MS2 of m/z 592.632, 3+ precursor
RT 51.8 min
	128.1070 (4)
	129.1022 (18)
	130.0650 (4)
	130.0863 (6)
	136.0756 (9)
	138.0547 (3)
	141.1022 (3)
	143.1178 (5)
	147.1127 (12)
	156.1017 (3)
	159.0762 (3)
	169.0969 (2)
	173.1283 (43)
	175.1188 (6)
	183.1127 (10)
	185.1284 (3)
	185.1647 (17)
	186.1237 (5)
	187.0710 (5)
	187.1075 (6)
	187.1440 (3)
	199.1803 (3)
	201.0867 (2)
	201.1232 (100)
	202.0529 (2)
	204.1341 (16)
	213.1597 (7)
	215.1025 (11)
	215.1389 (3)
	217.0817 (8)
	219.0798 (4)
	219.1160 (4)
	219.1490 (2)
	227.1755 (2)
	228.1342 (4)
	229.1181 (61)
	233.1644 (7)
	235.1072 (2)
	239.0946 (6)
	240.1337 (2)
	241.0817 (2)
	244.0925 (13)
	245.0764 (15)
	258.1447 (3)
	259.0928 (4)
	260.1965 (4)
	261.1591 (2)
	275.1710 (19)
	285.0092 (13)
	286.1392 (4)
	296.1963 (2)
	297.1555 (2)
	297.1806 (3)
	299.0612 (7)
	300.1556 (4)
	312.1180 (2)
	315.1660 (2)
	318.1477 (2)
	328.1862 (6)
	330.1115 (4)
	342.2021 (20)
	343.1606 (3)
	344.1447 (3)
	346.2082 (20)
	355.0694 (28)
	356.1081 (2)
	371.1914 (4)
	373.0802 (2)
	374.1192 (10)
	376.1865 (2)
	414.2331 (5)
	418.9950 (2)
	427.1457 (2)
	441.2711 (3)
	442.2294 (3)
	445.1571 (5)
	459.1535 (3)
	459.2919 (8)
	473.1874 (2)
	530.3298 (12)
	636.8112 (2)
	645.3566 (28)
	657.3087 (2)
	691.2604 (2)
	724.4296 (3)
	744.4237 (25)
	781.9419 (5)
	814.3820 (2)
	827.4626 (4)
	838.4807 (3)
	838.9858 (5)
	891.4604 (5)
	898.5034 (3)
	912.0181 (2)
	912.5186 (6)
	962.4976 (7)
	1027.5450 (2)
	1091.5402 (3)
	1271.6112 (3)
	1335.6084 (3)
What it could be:
1. DLLVDEEAM(ox)VDALAAGK (near certain, 99%)
Modifications: oxidation on M9
Intensity explained: 66%
Bond coverage: 14 of 16
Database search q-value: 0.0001
Order not fixed by the main ion series: D1-L2, D5-E6
Marked peaks:
147.11,y1
204.13,y2
275.17,y3
346.21,y4
459.29,y5
530.33,y6
645.36,y7
744.42,y8
891.46,y9
962.50,y10
1091.54,y11
1335.61,y13
229.12,b2
342.20,b3
441.27,b4
814.38,b7
129.10,y1-H2O
130.09,y1-NH3
186.12,y2-H2O
187.11,y2-NH3
258.14,y3-NH3
827.46,y9-CH4SO
898.50,y10-CH4SO
1027.55,y11-CH4SO
1271.61,y13-CH4SO
201.12,a2
159.08,int. DA-CO
185.13,int. AL
185.16,int. LV-CO
187.07,int. DA
199.18,int. LL-CO
201.09,int. EA
213.16,int. LV
215.10,int. VD
217.08,int. DE-CO
219.08,int. AM(ox)
227.18,int. LL
241.08,int. EE-H2O
245.08,int. DE
259.09,int. EE
286.14,int. VDA
300.16,int. DAL
318.15,int. AM(ox)V
328.19,int. LVD
344.14,int. VDE
356.11,int. DEE-H2O
371.19,int. DALA
374.12,int. DEE
445.16,int. DEEA
473.19,int. VDEE

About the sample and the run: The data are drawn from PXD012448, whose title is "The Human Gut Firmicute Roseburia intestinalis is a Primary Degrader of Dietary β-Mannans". The sample analysed here came from Roseburia intestinalis L1-82. Recorded for this sample: strain: L1-82; genome: PRJNA30005; medium: YCFA with 0.5% glucose; time: mid-exponential phase. Protease used: trypsin. The mass spectrometer used was Q Exactive, with HCD as the fragmentation method.